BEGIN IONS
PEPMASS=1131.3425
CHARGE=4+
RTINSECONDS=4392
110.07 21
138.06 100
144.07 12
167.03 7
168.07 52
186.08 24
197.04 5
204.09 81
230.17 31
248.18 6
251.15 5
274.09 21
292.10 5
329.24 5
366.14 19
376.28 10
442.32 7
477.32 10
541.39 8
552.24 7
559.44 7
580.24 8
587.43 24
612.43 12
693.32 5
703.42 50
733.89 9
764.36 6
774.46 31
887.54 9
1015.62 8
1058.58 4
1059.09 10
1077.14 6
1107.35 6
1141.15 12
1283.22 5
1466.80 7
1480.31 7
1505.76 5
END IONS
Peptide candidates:
1) [TMT6plex]-K[TMT6plex]PTETPPVK[TMT6plex]ETQQEPGEES[Phospho]PVPSEEHLAPETK[TMT6plex] [85%]
Molecular formula: C184[13C]16H322N43[15N]4O68P; Calculated mass: 4521.3339 Da; Mass error: +1.5 ppm; Share of listed intensity explained: 35%; Cleavages seen: 9 of 31; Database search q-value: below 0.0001; Taxon: Mus musculus
Interpreted peaks: 376.28 [y1] | 477.32 [y2] | 703.42 [y4] | 774.46 [y5] | 887.54 [y6] | 733.89 [y11 2+] | 587.43 [b1] | 1015.62 [b5] | 1141.15 [b14 2+] | 559.44 [a1] | 580.24 [internal-PSEEH] | 693.32 [internal-PSEEHL] | 110.07 [H immonium] | 230.17 [tag ion]

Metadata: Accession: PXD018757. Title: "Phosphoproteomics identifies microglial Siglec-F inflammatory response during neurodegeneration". Biological source: Mus musculus. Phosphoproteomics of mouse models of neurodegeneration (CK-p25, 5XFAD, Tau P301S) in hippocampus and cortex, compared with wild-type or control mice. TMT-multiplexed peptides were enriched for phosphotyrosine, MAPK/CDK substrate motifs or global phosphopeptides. The sample: method: TMT labelled, phosphopeptide enrichment, LC-MS/MS. The proteins had been digested by trypsin. Spectra were acquired by HCD fragmentation.